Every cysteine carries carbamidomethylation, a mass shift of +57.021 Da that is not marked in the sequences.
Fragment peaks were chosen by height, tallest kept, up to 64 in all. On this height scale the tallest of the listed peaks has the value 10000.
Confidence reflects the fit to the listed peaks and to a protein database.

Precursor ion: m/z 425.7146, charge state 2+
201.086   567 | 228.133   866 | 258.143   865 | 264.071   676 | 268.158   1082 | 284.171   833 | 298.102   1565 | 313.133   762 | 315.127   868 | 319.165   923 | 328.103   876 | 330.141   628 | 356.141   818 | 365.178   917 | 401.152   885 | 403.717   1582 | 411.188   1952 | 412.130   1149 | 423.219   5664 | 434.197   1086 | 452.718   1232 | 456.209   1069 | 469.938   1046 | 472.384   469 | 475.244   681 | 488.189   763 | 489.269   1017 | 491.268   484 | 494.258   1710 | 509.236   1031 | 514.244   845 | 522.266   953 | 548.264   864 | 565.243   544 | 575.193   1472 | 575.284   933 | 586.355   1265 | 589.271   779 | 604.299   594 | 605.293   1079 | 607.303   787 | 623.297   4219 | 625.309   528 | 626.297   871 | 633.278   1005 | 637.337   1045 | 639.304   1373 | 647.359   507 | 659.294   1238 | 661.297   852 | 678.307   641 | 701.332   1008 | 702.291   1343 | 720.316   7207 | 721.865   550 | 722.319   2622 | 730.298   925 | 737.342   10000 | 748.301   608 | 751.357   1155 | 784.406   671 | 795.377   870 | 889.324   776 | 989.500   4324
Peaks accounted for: 228.13 [b2] | 258.14 [y2-H2O] | 315.13 [int. NEA] | 411.19 [b4-NH3] | 423.22 [y3] | 494.26 [y4] | 575.28 [b5] | 605.29 [y5-H2O] | 623.30 [y5] | 720.32 [y6-NH3] | 737.34 [y6]
Interpretation: LNEAFEK
Confidence: high, 98%
Modifications: none
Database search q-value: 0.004
Order taken from the database: E6-K7

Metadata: Protease used: trypsin. Source instrument: timsTOF Pro.